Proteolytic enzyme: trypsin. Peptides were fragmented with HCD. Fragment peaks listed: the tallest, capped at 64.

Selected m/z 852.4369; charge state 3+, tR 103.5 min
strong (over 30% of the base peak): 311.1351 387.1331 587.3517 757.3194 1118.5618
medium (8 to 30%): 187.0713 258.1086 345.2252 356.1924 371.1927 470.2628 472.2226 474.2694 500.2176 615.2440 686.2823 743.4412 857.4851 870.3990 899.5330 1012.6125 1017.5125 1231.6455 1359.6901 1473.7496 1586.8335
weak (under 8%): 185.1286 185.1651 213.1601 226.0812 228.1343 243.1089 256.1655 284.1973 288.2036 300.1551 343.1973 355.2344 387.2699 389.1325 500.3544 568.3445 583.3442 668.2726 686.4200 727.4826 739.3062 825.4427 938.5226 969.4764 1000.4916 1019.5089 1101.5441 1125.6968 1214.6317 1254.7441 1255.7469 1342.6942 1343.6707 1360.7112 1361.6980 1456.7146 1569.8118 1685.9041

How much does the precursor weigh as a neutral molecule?
Subtract 1.00728 from the m/z and multiply the result by 3: 2554.289 Da.

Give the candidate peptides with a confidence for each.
{"(pyro)-QSGMIDAALVLNQLTC(cam)NGVLEGIR": "99%"}

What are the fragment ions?
internal AL = 185.1286 | internal LV-CO = 185.1651 | internal DA = 187.0713 | internal LV = 213.1601 | internal LN = 228.1343 | internal NQ = 243.1089 | internal AAL = 256.1655 | internal DAA = 258.1086 | internal ALV = 284.1973 | y2 = 288.2036 | internal IDA = 300.1551 | internal QLT = 343.1973 | y3 = 345.2252 | internal AALV = 355.2344 | internal LNQ = 356.1924 | internal IDAA = 371.1927 | b4 = 387.1331 | a5 = 472.2226 | y4 = 474.2694 | b5 = 500.2176 | y5 = 587.3517 | b6 = 615.2440 | b7-H2O = 668.2726 | b7 = 686.2823 | y6 = 686.4200 | b8-H2O = 739.3062 | y7 = 743.4412 | b8 = 757.3194 | y8 = 857.4851 | b9 = 870.3990 | b10 = 969.4764 | y9-NH3 = 1000.4916 | y9 = 1017.5125 | y10-NH3 = 1101.5441 | y10 = 1118.5618 | y11-NH3 = 1214.6317 | y11 = 1231.6455 | y13-NH3 = 1456.7146 | y13 = 1473.7496 | y14-NH3 = 1569.8118 | y14 = 1586.8335 | y15 = 1685.9041
Further peaks fit a co-eluting peptide: VNPTELEQYNIEILGDNLIVIR (3+, m/z 852.47): y3 = 387.2699 | y4 = 500.3544 | y6 = 727.4826 | y8 = 899.5330 | y9 = 1012.6125 | y10 = 1125.6968 | y11 = 1254.7441